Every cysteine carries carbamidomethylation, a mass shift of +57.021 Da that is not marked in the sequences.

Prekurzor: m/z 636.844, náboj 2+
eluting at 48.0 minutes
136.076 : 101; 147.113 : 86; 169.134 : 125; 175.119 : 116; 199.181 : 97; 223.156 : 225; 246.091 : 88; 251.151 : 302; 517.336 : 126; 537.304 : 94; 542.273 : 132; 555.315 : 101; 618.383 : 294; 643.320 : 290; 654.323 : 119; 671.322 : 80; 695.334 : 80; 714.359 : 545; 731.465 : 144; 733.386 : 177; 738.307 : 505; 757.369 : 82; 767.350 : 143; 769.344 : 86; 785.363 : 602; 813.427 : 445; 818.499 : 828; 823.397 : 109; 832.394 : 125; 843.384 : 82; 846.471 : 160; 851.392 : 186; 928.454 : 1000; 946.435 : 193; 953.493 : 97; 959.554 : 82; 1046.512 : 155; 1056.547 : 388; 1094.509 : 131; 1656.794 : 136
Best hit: ILFCGDHILGK (prob. 90%)
Molecular formula: C58H93N15O15S; Explained intensity: 5%; Bonds covered: 3 of 10; Neutral mass: 1271.673 Da; Order not fixed by the main ion series: F3-H7, I8-G10
Explained peaks: 1046.512 y9; 199.181 a2; 147.113 y1; 843.384 b7
Probable co-eluting peptide: HLGEEGDIKDVATGYFR, 3+, precursor 636.32. Ions: 175.119 y1; 251.151 b2; 542.273 y4; 643.320 y5; 714.359 y6; 738.307 b7; 813.427 y7; 851.392 b8; 928.454 y8; 1056.547 y9; 1094.509 b10; 1656.794 y15

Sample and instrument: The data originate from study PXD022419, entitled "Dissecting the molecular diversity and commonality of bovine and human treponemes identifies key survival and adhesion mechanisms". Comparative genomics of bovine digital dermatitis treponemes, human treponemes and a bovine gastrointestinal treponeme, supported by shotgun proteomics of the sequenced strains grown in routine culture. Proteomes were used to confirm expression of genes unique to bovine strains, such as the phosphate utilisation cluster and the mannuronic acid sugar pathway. The peptides result from digestion with trypsin. Data were collected on Q Exactive.